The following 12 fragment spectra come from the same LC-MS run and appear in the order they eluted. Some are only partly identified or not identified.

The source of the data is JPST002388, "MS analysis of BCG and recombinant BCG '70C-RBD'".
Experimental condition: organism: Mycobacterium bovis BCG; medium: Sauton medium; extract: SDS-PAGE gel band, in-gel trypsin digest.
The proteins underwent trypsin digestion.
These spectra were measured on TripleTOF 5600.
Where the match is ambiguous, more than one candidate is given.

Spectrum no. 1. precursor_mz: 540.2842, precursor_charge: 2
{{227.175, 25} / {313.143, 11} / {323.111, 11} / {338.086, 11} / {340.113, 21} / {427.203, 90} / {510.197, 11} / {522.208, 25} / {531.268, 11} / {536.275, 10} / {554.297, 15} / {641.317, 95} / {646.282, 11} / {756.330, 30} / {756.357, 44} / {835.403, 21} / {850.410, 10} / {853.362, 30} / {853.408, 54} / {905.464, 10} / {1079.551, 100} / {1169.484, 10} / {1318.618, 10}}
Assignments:
641.317	y(6)
756.330	y(7)
853.408	y(8)
427.203	y(8)(2+)
227.175	b(2)
905.464	b(9)
835.403	y(8)-H2O
531.268	p-H2O(2+)
Plausible peptides:
1) LLPDSGNAHR [90%]

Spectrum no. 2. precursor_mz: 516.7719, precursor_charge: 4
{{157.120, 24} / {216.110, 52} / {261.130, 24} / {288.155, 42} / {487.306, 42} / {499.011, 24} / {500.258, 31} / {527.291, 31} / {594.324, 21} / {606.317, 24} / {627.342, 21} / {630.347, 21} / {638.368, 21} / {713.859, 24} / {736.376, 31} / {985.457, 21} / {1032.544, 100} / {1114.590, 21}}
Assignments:
1032.544	b(9)
630.347	b(12)(2+)
594.324	b(5)-H2O
736.376	b(14)-H2O(2+)
288.155	SIS internal
Plausible peptides:
1) RNEVISFVSGGLDDLSISR [60%]

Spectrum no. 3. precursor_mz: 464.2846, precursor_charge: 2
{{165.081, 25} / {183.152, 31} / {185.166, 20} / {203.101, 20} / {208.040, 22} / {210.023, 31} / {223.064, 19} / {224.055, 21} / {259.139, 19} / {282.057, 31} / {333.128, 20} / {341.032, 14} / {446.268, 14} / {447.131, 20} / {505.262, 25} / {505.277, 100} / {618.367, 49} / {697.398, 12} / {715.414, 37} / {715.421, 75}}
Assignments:
505.277	y(5)
618.367	y(6)
715.414	y(7)
259.139	y(2)-NH3
697.398	y(7)-H2O
185.166	a(2)
Plausible peptides:
1) VIPIAASTR [90%]

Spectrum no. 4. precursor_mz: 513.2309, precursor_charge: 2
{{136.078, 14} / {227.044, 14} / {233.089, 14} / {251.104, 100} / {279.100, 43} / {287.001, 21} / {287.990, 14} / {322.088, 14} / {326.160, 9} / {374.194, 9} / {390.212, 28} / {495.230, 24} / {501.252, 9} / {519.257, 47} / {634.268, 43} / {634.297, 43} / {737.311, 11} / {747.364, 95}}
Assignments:
390.212	y(4)
519.257	y(5)
634.268	y(6)
747.364	y(7)
374.194	y(7)(2+)
279.100	b(2)
737.311	b(6)
501.252	y(5)-H2O
251.104	a(2)
136.078	imm. Y
Plausible peptides:
1) DYLDETGGR [99%]

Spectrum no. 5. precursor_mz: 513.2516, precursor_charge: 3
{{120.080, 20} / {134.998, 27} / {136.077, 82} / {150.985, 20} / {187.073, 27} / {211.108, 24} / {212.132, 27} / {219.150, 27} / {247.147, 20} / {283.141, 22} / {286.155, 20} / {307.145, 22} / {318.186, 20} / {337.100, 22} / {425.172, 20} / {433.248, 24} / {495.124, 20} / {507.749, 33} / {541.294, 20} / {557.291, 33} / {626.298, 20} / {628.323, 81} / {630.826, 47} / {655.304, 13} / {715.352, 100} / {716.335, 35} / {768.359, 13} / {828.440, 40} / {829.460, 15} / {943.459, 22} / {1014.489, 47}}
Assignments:
541.294	y(5)
628.323	y(6)
715.352	y(7)
828.440	y(8)
943.459	y(9)
1014.489	y(10)
507.749	y(10)(2+)
557.291	y(11)(2+)
630.826	y(12)(2+)
187.073	AD internal
219.150	FV-CO internal
247.147	FV internal
318.186	FVA internal
120.080	imm. F
136.077	imm. Y
Plausible peptides:
1) GGYFVADLSSGHTAR [99%]

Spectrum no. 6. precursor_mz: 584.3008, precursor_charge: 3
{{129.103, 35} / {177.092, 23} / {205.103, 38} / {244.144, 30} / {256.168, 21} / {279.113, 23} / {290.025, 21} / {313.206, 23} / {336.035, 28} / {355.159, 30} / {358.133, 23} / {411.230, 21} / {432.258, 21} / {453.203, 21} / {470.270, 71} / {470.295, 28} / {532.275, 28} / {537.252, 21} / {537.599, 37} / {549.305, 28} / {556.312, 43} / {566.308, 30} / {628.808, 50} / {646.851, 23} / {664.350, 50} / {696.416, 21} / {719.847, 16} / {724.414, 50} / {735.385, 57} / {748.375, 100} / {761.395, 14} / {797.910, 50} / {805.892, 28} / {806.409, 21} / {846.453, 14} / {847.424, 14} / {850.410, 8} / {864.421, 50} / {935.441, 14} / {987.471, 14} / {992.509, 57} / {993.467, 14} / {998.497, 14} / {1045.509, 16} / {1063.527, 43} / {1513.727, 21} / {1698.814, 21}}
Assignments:
470.270	y(4)
664.350	y(6)
735.385	y(7)
864.421	y(8)
992.509	y(10)
1063.527	y(11)
532.275	y(11)(2+)
719.847	y(14)(2+)
748.375	y(15)(2+)
797.910	y(16)(2+)
847.424	y(17)(2+)
256.168	b(3)
1045.509	y(11)-H2O
998.497	b(11)-H2O
129.103	a(2)
Plausible peptides:
1) GVVGFDIAGAEAGHPPTR [99%]

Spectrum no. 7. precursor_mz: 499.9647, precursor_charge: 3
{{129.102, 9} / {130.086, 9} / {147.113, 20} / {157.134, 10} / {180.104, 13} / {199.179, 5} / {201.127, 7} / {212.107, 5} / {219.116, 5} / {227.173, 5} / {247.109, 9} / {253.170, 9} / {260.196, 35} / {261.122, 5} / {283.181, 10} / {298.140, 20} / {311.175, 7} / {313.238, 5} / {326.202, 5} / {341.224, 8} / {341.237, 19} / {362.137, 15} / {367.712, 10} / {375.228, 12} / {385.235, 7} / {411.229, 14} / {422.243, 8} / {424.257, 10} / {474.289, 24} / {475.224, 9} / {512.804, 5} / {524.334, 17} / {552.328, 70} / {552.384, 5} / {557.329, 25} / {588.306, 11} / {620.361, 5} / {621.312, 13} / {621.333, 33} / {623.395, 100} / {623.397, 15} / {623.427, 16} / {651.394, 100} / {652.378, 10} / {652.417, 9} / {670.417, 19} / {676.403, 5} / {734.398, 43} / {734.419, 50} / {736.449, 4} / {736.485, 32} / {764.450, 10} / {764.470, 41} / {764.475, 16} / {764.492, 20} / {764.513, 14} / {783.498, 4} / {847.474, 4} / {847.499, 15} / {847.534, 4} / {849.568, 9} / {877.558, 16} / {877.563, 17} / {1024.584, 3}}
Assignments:
147.113	y(1)
260.196	y(2)
375.228	y(3)
474.289	y(4)
621.333	y(5)
734.419	y(6)
367.712	y(6)(2+)
847.499	y(7)
424.257	y(7)(2+)
341.224	b(3)
552.328	b(6)
651.394	b(7)
326.202	b(7)(2+)
764.475	b(8)
877.563	b(9)
1024.584	b(10)
512.804	b(10)(2+)
676.403	b(13)(2+)
129.102	y(1)-H2O
130.086	y(1)-NH3
557.329	y(5)-CH4SO
670.417	y(6)-CH4SO
783.498	y(7)-CH4SO
157.134	a(2)
313.238	a(3)
524.334	a(6)
623.397	a(7)
736.485	a(8)
849.568	a(9)
219.116	M(+15.99)V-CO internal
247.109	M(+15.99)V internal
311.175	PGGV internal
362.137	M(+15.99)VD internal
475.224	LM(+15.99)VD internal
Plausible peptides:
1) ALRPGGVLLM(+15.99)VDIK [99%]

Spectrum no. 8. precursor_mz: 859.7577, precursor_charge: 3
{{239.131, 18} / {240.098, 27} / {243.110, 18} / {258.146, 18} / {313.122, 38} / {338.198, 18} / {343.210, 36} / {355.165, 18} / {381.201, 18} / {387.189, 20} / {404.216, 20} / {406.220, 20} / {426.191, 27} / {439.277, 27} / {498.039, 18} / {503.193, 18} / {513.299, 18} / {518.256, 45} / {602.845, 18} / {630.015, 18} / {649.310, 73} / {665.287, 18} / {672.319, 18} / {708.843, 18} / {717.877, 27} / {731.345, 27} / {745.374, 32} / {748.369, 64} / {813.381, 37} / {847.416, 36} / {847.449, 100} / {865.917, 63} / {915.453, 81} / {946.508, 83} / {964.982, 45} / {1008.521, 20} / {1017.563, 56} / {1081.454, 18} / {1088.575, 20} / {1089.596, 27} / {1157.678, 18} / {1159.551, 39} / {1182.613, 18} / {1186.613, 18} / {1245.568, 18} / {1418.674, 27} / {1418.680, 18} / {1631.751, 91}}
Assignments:
404.216	y(3)
518.256	y(4)
649.310	y(5)
748.369	y(6)
847.449	y(7)
946.508	y(8)
1088.575	y(10)
1418.680	y(14)
1159.551	b(13)
1631.751	b(19)
258.146	y(2)-H2O
387.189	y(3)-NH3
731.345	y(6)-NH3
426.191	b(5)-H2O
813.381	b(10)-H2O
243.110	NQ internal
503.193	MNQE internal
Plausible peptides:
1) GDGTITAGSASQISDGAAAVVVMNQEK [90%]

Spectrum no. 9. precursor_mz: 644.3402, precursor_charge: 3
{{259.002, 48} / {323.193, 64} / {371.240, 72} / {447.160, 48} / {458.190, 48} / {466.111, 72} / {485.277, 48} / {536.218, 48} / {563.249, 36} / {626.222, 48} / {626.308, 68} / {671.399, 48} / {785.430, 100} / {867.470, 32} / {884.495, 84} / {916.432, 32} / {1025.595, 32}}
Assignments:
371.240	y(3)
785.430	y(7)
884.495	y(8)
536.218	b(5)
867.470	y(8)-NH3
916.432	b(9)-H2O
Plausible peptides:
1) MAADFPTISLVNSVNPVR [90%]

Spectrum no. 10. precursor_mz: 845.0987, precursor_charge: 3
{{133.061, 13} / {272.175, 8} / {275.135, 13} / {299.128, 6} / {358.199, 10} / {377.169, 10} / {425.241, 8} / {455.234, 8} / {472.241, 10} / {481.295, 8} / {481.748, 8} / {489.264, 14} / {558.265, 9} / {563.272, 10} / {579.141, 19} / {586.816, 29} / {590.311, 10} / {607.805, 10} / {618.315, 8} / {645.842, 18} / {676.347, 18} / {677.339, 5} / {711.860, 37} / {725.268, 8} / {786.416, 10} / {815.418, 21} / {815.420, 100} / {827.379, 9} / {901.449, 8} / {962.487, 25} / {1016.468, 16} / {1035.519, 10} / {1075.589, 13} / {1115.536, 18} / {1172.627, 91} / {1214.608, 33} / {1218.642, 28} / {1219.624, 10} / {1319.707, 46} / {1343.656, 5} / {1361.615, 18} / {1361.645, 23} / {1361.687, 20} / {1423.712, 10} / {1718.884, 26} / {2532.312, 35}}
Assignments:
272.175	y(2)
590.311	y(6)
815.418	y(8)
962.487	y(9)
481.748	y(9)(2+)
1075.589	y(10)
1172.627	y(11)
586.816	y(11)(2+)
1319.707	y(12)
901.449	b(9)
1016.468	b(10)
1115.536	b(11)
558.265	b(11)(2+)
1214.608	b(12)
607.805	b(12)(2+)
1361.645	b(13)
786.416	b(15)(2+)
1718.884	b(16)
1343.656	b(13)-H2O
Plausible peptides:
1) TAGDAEKLDDVVFPLFPQGGGFPR [90%]

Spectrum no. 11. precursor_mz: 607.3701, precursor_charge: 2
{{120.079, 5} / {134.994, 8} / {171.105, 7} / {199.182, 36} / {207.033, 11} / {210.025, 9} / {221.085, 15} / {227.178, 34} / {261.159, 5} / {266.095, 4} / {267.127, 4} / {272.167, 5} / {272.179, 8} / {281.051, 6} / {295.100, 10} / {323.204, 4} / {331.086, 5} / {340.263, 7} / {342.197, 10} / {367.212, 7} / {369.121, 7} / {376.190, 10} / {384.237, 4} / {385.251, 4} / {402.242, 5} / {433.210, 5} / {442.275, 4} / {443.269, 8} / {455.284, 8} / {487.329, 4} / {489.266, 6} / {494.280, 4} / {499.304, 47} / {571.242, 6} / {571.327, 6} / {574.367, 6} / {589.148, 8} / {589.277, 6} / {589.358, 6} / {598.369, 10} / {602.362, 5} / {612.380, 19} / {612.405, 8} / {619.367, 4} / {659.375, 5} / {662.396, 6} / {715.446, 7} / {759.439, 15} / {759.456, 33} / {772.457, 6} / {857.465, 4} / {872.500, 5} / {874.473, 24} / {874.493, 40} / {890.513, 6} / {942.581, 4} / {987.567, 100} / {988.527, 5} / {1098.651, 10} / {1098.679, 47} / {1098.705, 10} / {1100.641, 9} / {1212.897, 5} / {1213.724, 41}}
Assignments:
272.167	y(2)
385.251	y(3)
442.275	y(4)
499.304	y(5)
612.380	y(6)
759.456	y(7)
874.473	y(8)
987.567	y(9)
494.280	y(9)(2+)
1100.641	y(10)
227.178	b(2)
340.263	b(3)
455.284	b(4)
602.362	b(5)
715.446	b(6)
772.457	b(7)
942.581	b(9)
1098.679	b(10)
857.465	y(8)-NH3
199.182	a(2)
598.369	p-H2O(2+)
1213.724	p
261.159	FL internal
376.190	LDF internal
384.237	GGLR internal
433.210	DFLG internal
120.079	imm. F
Plausible peptides:
1) LLLDFLGGLRP [99%]

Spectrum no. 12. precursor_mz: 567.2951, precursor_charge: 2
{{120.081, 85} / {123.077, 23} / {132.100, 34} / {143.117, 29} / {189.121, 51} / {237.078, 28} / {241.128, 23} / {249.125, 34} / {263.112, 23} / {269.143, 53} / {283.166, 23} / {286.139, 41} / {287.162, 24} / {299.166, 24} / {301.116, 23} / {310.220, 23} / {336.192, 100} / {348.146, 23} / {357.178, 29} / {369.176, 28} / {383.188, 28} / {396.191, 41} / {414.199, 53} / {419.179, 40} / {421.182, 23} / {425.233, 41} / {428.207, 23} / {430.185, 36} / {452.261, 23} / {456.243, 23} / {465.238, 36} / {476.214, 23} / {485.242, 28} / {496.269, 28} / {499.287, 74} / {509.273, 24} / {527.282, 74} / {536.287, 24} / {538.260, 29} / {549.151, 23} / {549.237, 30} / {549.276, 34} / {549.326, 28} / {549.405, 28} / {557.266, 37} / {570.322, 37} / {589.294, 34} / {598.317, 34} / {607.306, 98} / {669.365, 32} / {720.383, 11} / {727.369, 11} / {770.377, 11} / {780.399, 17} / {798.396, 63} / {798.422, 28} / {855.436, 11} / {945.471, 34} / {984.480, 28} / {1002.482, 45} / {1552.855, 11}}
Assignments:
132.100	y(1)
189.121	y(2)
336.192	y(3)
465.238	y(4)
607.306	y(6)
720.383	y(7)
357.178	b(4)
414.199	b(5)
527.282	b(6)
598.317	b(7)
669.365	b(8)
798.396	b(9)
945.471	b(10)
1002.482	b(11)
589.294	y(6)-H2O
396.191	b(5)-H2O
509.273	b(6)-H2O
780.399	b(9)-H2O
984.480	b(11)-H2O
499.287	a(6)
570.322	a(7)
286.139	GID internal
120.081	imm. F
Plausible peptides:
1) AGIDGIAAEFGL [99%]